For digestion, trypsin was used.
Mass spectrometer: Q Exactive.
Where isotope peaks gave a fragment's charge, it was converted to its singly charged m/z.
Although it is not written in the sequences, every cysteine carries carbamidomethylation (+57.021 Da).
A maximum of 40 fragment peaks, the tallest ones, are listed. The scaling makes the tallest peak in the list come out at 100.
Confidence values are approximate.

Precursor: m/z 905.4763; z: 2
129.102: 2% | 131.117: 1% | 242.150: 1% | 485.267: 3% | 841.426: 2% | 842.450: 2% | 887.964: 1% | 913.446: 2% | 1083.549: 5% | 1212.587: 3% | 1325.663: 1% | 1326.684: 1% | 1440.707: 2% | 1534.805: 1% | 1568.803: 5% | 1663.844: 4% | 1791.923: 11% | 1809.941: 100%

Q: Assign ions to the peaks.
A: {"913.45": "y7+", "1083.55": "y9+", "1212.59": "y10+", "1325.66": "y11+", "1440.71": "y12+", "1568.80": "y13+", "242.15": "b2+", "485.27": "b4+", "1534.81": "b13+", "1663.84": "b14+", "129.10": "y1-H2O+", "1809.94": "parent+"}

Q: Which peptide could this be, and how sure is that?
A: LQKDLEGLSQRHEEK (0.99)

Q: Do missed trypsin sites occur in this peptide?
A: 2, located after K3 and R11.

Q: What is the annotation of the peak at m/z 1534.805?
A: That's b13+ at m/z 1534.805, in other words the first 13 residues (LQKDLEGLSQRHE), charge 1+.

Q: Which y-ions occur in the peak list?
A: y7, y9, y10, y11, y12 and y13.